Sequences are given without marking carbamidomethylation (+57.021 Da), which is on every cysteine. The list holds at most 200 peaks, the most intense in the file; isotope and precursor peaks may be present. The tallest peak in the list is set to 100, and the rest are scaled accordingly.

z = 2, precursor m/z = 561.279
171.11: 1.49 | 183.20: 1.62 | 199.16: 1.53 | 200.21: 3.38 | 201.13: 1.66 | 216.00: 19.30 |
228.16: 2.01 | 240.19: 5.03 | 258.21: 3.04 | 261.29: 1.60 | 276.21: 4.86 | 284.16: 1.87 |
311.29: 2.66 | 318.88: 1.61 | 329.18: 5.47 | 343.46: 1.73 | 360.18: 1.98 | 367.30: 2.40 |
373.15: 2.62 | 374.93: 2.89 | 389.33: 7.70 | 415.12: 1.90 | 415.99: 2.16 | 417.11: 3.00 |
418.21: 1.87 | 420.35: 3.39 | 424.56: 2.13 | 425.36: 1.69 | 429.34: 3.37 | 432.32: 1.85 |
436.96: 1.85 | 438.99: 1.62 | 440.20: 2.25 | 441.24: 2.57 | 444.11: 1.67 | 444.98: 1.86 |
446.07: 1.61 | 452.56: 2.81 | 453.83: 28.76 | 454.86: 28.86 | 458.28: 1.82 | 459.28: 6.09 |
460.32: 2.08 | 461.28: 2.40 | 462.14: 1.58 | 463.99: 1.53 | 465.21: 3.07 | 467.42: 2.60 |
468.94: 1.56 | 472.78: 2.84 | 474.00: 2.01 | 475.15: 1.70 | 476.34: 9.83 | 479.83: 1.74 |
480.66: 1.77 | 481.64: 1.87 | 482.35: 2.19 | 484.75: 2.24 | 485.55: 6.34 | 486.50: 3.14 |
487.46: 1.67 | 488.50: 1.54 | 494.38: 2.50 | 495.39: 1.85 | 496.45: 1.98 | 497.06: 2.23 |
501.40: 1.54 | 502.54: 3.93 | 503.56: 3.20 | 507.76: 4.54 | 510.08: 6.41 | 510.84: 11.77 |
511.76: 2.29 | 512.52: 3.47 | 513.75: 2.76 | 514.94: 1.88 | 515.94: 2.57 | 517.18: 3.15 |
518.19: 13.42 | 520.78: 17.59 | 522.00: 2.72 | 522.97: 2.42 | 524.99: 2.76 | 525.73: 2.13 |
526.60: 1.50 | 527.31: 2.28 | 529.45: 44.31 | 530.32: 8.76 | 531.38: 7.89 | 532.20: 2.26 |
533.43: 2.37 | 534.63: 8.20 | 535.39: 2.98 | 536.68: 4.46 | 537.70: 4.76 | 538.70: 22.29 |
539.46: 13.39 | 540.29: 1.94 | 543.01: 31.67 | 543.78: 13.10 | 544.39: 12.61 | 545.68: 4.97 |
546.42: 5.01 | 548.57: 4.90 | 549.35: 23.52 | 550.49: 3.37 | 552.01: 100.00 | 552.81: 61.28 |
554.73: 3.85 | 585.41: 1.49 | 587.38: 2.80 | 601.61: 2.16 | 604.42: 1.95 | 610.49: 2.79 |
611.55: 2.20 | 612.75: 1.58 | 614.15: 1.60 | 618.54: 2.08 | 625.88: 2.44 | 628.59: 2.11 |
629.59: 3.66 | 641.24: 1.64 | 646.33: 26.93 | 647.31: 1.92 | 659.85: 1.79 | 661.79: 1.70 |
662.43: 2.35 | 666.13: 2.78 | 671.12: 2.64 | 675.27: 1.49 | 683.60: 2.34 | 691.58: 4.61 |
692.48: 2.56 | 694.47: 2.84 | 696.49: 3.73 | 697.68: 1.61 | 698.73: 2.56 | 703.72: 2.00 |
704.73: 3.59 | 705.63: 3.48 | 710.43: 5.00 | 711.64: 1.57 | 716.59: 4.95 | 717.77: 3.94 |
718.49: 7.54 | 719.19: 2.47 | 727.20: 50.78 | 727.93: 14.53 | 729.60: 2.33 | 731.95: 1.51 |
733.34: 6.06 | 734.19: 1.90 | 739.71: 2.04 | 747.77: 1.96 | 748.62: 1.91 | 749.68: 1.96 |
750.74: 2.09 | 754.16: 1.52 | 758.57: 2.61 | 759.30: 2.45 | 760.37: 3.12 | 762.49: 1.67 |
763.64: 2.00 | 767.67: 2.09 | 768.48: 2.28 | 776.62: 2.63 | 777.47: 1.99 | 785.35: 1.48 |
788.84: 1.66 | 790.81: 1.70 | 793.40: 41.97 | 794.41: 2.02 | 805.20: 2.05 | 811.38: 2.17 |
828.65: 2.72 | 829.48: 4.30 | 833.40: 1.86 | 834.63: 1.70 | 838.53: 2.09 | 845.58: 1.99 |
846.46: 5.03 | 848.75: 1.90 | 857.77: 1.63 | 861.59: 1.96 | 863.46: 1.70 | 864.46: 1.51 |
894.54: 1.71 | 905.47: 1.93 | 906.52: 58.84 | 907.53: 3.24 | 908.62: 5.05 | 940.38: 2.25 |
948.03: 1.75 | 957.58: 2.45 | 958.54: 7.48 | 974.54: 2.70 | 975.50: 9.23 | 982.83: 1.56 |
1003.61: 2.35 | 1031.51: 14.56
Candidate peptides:
#1 TNLM[Oxidation]QELEK - 99%
Organism: Staphylococcus aureus | Observed mass: 1120.543 Da | Stretches of unproven order: none
Peak assignments:
* 216.00 = b2+
* 258.21 = y2-H2O+
* 276.21 = y2+
* 311.29 = b3-H2O+
* 329.18 = b3+
* 389.33 = y3+
* 453.83 = y7++
* 476.34 = b4+
* 510.84 = y8++
* 518.19 = y4+
* 552.01 = p-H2O++
* 646.33 = y5+
* 647.31 = y5+ M+1
* 733.34 = b6+
* 734.19 = b6+ M+1
* 793.40 = y6+
* 794.41 = y6+ M+1
* 846.46 = b7+
* 906.52 = y7+
* 907.53 = y7+ M+1
* 975.50 = b8+

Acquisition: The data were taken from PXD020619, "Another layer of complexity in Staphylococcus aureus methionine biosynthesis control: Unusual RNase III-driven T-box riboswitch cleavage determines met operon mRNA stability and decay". Organism: Staphylococcus aureus subsp. aureus str. Newman. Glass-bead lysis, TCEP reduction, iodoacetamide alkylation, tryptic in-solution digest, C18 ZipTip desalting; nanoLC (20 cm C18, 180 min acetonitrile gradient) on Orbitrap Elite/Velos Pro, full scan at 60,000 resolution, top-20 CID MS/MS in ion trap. Experimental condition: strain: Newman; material: cells; medium: chemically defined medium without methionine; treatment: methionine addition after methionine deprivation; dose: 10 mM methionine; time: 60 min after methionine addition; method: Orbitrap Elite, label-free. Digestion was done with trypsin. Fragmentation mode: CID. Expect fragment mass errors of up to 0.5 m/z.